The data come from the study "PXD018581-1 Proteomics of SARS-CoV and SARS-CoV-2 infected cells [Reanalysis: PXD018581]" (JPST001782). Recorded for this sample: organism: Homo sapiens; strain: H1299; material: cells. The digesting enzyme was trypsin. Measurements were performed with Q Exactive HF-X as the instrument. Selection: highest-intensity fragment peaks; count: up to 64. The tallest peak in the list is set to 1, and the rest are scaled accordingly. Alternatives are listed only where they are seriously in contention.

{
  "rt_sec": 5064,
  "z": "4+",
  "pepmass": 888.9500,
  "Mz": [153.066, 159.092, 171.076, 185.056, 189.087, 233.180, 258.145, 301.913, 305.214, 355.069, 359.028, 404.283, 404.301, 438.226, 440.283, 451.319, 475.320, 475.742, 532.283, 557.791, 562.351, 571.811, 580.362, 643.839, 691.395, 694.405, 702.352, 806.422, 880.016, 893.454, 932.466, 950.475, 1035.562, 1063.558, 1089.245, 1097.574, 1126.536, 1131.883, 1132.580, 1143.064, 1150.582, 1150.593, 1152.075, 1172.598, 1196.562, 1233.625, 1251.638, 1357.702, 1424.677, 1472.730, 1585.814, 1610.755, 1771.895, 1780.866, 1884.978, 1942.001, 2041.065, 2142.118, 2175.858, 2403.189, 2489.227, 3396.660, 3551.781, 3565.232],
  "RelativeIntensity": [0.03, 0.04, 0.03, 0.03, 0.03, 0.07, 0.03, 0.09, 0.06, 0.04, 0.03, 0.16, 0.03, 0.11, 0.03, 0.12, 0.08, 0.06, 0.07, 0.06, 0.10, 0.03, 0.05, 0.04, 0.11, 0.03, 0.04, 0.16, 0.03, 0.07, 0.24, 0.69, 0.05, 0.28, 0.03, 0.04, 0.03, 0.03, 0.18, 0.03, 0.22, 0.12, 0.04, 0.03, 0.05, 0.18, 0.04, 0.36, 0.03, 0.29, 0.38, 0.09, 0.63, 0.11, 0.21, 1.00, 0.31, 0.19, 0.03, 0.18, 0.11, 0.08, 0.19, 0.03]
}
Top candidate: (tmtpro)-VASEDSGLSTC(cam)TVGLWIDAGSRYENEK(tmtpro), probability 0.99
PTMs: a TMTpro tag on the N-terminus, carbamidomethylation on C11 and a TMTpro tag on K27
Cleavages seen: 23 of 26
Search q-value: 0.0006
Stretches of unproven order: G20-S21, R22-E24
Peak identities:
| m/z | ion |
|---|---|
| 159.092 | imm W |
| 171.076 | int ST-H2O |
| 189.087 | int ST |
| 258.145 | int SGL |
| 305.214 | intact tag |
| 404.283 | b1 |
| 451.319 | y1 |
| 475.320 | b2 |
| 562.351 | b3 |
| 571.811 | y6 2+ |
| 580.362 | y2 |
| 643.839 | y8 2+ |
| 691.395 | b4 |
| 694.405 | y3 |
| 806.422 | b5 |
| 893.454 | b6 |
| 932.466 | b7-H2O |
| 950.475 | b7 |
| 1035.562 | a8 |
| 1063.558 | b8 |
| 1132.580 | b9-H2O |
| 1143.064 | y17-NH3 2+ |
| 1150.593 | b9 |
| 1233.625 | b10-H2O |
| 1251.638 | b10 |
| 1357.702 | y9 |
| 1472.730 | y10 |
| 1585.814 | y11 |
| 1771.895 | y12 |
| 1884.978 | y13 |
| 1942.001 | y14 |
| 2041.065 | y15 |
| 2142.118 | y16 |
| 2403.189 | y18 |